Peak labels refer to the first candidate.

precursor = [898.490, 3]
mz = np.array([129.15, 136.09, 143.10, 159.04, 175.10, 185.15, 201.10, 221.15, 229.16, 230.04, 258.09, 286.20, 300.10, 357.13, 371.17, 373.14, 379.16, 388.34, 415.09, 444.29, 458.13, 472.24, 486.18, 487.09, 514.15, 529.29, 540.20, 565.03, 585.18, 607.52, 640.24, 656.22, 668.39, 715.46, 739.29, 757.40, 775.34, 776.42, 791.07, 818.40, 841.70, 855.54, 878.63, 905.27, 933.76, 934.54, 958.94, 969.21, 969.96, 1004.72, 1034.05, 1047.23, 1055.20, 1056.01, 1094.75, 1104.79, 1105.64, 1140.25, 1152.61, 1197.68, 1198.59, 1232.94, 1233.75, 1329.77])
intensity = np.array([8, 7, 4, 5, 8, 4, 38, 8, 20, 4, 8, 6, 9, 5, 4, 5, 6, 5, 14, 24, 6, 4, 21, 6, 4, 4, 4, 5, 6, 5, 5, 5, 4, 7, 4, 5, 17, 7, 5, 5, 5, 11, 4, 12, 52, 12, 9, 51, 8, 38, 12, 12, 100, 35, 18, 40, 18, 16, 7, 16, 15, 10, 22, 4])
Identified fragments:
175.10  y1 +R
444.29  y4 +GVL
1152.61  y10
791.07  y14++
855.54  y15++ +E
905.27  y16++ +V
933.76  y17++ +G
969.21  y18++ +A
1004.72  y19++ +A
1055.20  y20++ +T
1104.79  y21++ +V
1140.25  y22++ +A
1197.68  y23++ +D
1232.94  y24++ +A
229.16  b2 +DI
300.10  b3 +A
415.09  b4 +D
486.18  b5 +A
585.18  b6 +V
757.40  b8 +TA
540.20  y5-H2O
668.39  b7-H2O
739.29  b8-H2O
201.10  a2
487.09  b5 13C
Peptide call: DIADAVTAAGVEVAK[Carbamyl]SEVRLPNGVLR - 0.70

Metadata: Peptides were produced with trypsin as the protease. Instrument: Orbitrap Fusion; fragmentation: HCD. Expect fragment mass errors of up to 0.5 m/z.